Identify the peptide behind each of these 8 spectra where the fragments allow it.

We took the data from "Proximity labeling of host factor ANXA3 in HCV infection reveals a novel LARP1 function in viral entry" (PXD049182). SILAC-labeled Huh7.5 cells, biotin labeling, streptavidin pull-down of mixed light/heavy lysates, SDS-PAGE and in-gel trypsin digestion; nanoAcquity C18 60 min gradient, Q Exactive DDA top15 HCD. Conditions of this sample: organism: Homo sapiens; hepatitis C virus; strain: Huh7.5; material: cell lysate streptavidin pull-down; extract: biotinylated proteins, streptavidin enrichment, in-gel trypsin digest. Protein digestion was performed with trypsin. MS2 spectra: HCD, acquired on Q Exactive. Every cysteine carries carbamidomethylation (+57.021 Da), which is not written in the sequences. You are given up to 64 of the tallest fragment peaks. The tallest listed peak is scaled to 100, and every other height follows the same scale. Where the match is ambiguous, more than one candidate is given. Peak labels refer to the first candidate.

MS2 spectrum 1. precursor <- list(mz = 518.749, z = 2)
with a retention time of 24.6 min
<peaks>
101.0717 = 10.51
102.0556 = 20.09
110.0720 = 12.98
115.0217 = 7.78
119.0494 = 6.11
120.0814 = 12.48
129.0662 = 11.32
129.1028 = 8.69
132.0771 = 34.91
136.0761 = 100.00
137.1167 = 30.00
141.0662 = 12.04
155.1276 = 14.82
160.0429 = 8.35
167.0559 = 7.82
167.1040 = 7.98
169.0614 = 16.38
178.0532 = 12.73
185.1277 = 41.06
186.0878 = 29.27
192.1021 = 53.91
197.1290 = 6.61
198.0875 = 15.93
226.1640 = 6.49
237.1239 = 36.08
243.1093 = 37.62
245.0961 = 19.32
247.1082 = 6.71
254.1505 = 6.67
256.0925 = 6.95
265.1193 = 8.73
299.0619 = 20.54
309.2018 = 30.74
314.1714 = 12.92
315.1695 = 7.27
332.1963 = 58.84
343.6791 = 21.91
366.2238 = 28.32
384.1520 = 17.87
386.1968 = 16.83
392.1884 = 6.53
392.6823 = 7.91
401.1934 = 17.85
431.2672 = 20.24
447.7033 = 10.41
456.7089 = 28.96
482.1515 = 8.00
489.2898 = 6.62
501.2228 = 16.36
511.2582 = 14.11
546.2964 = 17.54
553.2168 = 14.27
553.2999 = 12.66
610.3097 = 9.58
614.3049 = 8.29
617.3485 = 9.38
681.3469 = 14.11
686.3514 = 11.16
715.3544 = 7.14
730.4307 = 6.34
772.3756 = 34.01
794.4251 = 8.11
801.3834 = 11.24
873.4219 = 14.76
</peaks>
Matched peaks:
* 155.1276 = y1 +K[Label:13C(6)15N(2)]
* 226.1640 = y2 +A
* 386.1968 = y3 +C
* 501.2228 = y4 +D
* 614.3049 = y5 +L
* 715.3544 = y6 +T
* 772.3756 = y7 +G
* 873.4219 = y8 +T
* 265.1193 = b2 +YT
* 137.1167 = y1-18
* 247.1082 = b2-18
* 237.1239 = a2
* 136.0761 = imm. Y
Top hit: YTGTLDCAK[Label:13C(6)15N(2)] (firm, 99%)

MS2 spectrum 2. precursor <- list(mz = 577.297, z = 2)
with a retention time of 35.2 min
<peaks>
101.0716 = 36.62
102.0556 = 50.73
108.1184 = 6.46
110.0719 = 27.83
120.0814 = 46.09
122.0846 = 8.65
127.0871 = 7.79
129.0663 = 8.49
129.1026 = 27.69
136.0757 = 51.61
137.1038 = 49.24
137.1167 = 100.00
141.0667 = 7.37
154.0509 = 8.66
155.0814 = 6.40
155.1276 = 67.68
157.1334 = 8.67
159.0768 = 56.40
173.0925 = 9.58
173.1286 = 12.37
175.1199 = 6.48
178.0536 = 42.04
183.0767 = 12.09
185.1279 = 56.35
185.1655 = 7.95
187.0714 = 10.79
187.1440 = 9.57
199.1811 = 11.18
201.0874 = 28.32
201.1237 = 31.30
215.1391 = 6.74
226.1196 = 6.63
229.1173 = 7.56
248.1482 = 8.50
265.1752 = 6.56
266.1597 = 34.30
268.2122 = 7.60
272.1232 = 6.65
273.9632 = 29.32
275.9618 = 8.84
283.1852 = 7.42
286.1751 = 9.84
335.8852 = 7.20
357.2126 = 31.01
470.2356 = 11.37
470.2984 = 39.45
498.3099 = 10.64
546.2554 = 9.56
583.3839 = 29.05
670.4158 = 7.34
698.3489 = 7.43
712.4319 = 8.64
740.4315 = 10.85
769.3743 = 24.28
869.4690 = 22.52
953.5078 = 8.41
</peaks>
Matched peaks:
* 155.1276 = y1 +K[Label:13C(6)15N(2)]
* 470.2356 = y4 +ADE
* 698.3489 = y6 +EV
* 953.5078 = y9 +ALA
* 201.0874 = b2 +EA
* 272.1232 = b3 +A
* 137.1167 = y1-18
* 266.1597 = y2-18
* 183.0767 = b2-18
* 102.0556 = a1
* 173.0925 = a2
Top hit: EAALAEVADEK[Label:13C(6)15N(2)] (firm, 99%)

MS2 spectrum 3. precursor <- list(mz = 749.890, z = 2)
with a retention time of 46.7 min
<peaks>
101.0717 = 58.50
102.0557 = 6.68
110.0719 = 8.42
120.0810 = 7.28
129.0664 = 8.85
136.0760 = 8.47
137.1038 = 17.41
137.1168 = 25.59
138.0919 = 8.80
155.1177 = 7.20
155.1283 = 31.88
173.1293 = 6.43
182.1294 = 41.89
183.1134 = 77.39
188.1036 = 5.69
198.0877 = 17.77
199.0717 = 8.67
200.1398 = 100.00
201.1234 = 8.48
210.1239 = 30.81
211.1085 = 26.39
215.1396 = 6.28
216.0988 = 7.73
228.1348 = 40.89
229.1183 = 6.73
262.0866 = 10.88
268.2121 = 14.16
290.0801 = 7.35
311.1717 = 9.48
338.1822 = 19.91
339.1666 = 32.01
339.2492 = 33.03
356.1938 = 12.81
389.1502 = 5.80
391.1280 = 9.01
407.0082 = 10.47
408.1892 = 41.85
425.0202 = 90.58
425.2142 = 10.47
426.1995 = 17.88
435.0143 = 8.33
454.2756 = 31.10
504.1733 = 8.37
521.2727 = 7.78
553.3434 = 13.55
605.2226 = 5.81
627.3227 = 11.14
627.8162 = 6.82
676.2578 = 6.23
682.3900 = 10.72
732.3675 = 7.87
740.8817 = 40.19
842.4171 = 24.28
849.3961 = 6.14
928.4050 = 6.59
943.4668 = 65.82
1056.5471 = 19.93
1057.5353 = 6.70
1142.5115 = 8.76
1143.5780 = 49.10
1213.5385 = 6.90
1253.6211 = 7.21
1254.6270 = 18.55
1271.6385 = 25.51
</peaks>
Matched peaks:
* 155.1283 = y1 +K[Label:13C(6)15N(2)]
* 268.2121 = y2 +L
* 339.2492 = y3 +A
* 454.2756 = y4 +D
* 553.3434 = y5 +V
* 682.3900 = y6 +E
* 842.4171 = y7 +C
* 943.4668 = y8 +T
* 1056.5471 = y9 +L
* 1143.5780 = y10 +S
* 1271.6385 = y11 +Q
* 228.1348 = b2 +QV
* 356.1938 = b3 +Q
* 137.1168 = y1-18
* 1253.6211 = y11-18
* 1254.6270 = y11-17
* 627.3227 = y11-18^2
* 627.8162 = y11-17^2
* 210.1239 = b2-18
* 211.1085 = b2-17
* 338.1822 = b3-18
* 339.1666 = b3-17
* 425.2142 = b4-18
* 426.1995 = b4-17
* 1142.5115 = b10-18
* 101.0717 = a1
* 200.1398 = a2
* 740.8817 = precursor-18^2
* 173.1293 = int SL-28
* 183.1134 = int SL-18
* 188.1036 = int QS-28
* 198.0877 = int QS-18
* 201.1234 = int SL
* 215.1396 = int LT
* 216.0988 = int QS
* 229.1183 = int EV
* 262.0866 = int TC
* 290.0801 = int CE
* 389.1502 = int CEV
* 391.1280 = int TCE
* 504.1733 = int CEVD
* 102.0557 = imm. E
Top hit: QVQSLTCEVDALK[Label:13C(6)15N(2)] (firm, 99%)

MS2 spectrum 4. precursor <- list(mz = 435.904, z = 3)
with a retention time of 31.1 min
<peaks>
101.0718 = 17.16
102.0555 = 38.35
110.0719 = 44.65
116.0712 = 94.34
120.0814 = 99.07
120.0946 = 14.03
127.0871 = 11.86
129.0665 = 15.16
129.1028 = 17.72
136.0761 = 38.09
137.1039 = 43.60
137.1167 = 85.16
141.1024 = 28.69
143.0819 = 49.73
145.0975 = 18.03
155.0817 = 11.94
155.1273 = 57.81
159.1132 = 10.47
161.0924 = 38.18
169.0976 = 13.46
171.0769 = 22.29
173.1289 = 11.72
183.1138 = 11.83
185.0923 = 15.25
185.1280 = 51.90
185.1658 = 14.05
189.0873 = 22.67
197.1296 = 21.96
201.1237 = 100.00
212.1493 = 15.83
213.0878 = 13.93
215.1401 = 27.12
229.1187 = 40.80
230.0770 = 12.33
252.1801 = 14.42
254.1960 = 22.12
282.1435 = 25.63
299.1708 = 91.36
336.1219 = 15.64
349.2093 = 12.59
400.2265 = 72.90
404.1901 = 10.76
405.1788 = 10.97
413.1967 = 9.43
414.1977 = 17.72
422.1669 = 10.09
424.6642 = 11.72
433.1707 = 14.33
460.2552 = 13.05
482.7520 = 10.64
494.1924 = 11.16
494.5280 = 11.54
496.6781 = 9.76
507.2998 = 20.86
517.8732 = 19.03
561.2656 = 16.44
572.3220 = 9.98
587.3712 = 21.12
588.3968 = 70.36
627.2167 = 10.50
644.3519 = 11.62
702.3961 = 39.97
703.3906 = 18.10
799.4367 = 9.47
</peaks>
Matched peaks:
* 155.1273 = y1 +K[Label:13C(6)15N(2)]
* 212.1493 = y2 +G
* 588.3968 = y5 +PLR[Label:13C(6)15N(4)]
* 482.7520 = y8^2 +DNM[Oxidation]
* 229.1187 = b2 +VE
* 137.1167 = y1-18
* 201.1237 = a2
* 102.0555 = imm. E
Top hit: VELDNM[Oxidation]PLR[Label:13C(6)15N(4)]GK[Label:13C(6)15N(2)] (fair, 70%); else anything else (speculative, 30%)

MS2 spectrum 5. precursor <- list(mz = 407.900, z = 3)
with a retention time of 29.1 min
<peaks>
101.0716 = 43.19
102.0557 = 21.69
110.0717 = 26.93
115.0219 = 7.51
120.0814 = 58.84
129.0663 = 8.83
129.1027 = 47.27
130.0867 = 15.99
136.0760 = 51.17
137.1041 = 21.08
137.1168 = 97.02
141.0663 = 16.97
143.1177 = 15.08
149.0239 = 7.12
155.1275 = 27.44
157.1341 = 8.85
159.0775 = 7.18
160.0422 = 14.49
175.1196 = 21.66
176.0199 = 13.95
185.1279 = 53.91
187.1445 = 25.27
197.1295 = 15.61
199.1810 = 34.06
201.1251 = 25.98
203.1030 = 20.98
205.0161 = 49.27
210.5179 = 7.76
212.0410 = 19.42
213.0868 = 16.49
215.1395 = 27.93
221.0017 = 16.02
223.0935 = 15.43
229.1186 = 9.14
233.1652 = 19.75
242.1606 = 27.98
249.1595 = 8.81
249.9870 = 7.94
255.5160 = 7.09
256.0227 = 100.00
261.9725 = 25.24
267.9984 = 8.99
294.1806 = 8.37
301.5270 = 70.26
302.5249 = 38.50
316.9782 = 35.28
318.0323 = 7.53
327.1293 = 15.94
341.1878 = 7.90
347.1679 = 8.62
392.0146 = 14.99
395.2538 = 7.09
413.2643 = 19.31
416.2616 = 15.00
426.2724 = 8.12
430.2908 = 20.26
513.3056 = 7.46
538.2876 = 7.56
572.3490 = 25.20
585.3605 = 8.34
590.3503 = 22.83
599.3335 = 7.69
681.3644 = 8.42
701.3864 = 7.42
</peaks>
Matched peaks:
* 155.1275 = y1 +K[Label:13C(6)15N(2)]
* 242.1606 = y2 +S
* 681.3644 = y6
* 341.1878 = y6^2
* 413.2643 = b3 +K[Label:13C(6)15N(2)]YL
* 137.1168 = y1-18
* 395.2538 = b3-18
* 101.0716 = imm. Q
* 136.0760 = imm. Y
Top hit: K[Label:13C(6)15N(2)]YLQPDNLSK[Label:13C(6)15N(2)] (speculative, 30%); else anything else (fair, 70%)

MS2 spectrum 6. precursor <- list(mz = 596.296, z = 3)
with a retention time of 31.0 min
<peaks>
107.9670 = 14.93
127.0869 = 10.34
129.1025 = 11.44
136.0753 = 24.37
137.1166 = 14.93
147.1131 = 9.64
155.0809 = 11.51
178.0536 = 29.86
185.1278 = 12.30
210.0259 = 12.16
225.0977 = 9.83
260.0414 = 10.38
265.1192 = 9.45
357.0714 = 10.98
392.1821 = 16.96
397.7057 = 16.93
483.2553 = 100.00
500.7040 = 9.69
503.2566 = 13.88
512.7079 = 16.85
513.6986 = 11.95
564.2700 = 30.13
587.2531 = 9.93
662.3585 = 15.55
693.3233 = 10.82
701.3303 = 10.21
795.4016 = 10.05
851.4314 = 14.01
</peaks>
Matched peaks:
* 185.1278 = y1 +R[Label:13C(6)15N(4)]
* 483.2553 = y4 +PSN
* 397.7057 = y7^2 +PVD
* 851.4314 = y8 +G
* 503.2566 = y10^2 +GP
* 225.0977 = b2 +SH
* 701.3303 = b15^2
* 693.3233 = b7-18
Top hit: SHSQASLAGPGPVDPSNR[Label:13C(6)15N(4)] (good, 90%)

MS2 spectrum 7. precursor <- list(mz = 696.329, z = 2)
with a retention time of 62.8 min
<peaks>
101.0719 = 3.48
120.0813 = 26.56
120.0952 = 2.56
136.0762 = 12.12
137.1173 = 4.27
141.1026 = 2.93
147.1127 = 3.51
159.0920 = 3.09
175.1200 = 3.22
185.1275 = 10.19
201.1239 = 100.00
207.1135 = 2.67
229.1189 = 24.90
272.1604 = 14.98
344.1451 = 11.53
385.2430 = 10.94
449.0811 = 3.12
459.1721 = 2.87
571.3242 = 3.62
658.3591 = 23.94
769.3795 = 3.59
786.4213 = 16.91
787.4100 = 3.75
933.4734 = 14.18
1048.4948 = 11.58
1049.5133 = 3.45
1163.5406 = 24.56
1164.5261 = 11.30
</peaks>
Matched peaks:
* 185.1275 = y1 +R[Label:13C(6)15N(4)]
* 272.1604 = y2 +S
* 385.2430 = y3 +L
* 571.3242 = y4 +W
* 658.3591 = y5 +S
* 786.4213 = y6 +Q
* 933.4734 = y7 +F
* 1048.4948 = y8 +D
* 1163.5406 = y9 +D
* 229.1189 = b2 +DL
* 344.1451 = b3 +D
* 459.1721 = b4 +D
* 769.3795 = y6-17
* 201.1239 = a2
* 101.0719 = imm. Q
* 120.0813 = imm. F
* 159.0920 = imm. W
Top hit: DLDDFQSWLSR[Label:13C(6)15N(4)] (firm, 99%)

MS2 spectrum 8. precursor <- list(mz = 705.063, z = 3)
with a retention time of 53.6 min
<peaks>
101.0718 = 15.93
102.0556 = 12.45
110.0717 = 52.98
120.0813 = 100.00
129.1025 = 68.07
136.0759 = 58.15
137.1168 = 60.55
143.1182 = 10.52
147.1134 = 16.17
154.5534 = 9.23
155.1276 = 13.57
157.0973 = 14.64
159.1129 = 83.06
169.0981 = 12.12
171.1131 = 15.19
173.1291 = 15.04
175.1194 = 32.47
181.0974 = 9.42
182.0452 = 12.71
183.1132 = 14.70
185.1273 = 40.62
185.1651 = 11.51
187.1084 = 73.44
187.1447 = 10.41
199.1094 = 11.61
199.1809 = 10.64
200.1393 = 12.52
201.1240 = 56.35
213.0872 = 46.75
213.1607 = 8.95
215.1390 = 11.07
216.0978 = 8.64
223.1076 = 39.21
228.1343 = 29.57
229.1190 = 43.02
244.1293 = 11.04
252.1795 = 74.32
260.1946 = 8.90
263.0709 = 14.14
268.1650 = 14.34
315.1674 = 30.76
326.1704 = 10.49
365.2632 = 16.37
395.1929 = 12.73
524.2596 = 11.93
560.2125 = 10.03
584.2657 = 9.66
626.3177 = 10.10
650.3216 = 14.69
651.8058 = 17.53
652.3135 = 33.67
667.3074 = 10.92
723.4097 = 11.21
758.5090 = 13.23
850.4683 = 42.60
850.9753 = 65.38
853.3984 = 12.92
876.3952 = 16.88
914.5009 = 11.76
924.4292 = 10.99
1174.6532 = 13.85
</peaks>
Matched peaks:
* 155.1276 = y1 +K[Label:13C(6)15N(2)]
* 252.1795 = y2 +P
* 365.2632 = y3 +L
* 758.5090 = y7
* 1174.6532 = y11
* 850.4683 = y16^2
* 914.5009 = y18^2 +GA
* 187.1084 = b2 +VS
* 626.3177 = b7
* 137.1168 = y1-18
* 169.0981 = b2-18
* 268.1650 = b3-18
* 159.1129 = a2
* 228.1343 = int VGA
* 244.1293 = int SVG
* 315.1674 = int SVGA
* 326.1704 = int PDL
* 102.0556 = imm. E
* 850.9753 = y16^2+i
Top hit: VSVGAPDLSLEASEGSIK[Label:13C(6)15N(2)]LPK[Label:13C(6)15N(2)] (good, 90%)